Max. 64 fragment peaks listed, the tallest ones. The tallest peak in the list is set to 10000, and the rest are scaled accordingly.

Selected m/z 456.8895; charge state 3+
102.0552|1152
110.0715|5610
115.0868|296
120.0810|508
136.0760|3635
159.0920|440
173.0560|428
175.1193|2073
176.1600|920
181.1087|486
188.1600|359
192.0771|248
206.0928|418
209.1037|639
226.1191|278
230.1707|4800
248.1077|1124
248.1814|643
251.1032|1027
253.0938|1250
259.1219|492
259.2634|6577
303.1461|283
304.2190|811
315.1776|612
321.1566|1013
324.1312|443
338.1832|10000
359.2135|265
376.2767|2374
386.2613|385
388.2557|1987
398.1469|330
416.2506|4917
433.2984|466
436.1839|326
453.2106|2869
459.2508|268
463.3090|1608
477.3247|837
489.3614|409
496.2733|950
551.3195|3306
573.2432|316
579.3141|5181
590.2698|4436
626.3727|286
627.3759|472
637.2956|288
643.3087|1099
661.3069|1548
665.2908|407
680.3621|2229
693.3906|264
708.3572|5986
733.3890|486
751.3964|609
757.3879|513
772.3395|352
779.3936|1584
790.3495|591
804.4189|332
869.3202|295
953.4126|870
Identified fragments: 102.0552 is imm(E) | 110.0715 is imm(H) | 136.0760 is imm(Y) | 159.0920 is imm(W) | 175.1193 is y1 | 181.1087 is int AH-CO | 209.1037 is int AH | 230.1707 is intact tag | 253.0938 is int HD | 321.1566 is y2-NH3 | 324.1312 is int AHD | 338.1832 is y2 | 388.2557 is a1 | 416.2506 is b1 | 436.1839 is y3-NH3 | 453.2106 is y3 | 551.3195 is a2 | 573.2432 is y4-NH3 | 579.3141 is b2 | 590.2698 is y4 | 661.3069 is y5 | 680.3621 is a3 | 708.3572 is b3 | 751.3964 is a4 | 772.3395 is y6-H2O | 779.3936 is b4 | 790.3495 is y6 | 953.4126 is y7
Top hit: [TMT6plex]-WYEAHDYR
Conf.: 99%
Mods: a TMT 6/10/11-plex tag on the N-terminus; Elemental formula: C61[13C]4H86N15[15N]O17; Calculated mass: 1367.6461 Da; Intensity explained: 72%; Bond coverage: 7 of 7; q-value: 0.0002; Measured neutral mass: 1367.647 Da

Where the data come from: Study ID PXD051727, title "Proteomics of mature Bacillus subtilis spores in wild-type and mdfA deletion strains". The sample is from Bacillus subtilis PY79. Sample conditions: strain: PY79; material: mature spores; extract: high pH reversed-phase peptide fraction; fraction: 2. The protease here was trypsin. Spectra from Orbitrap Fusion.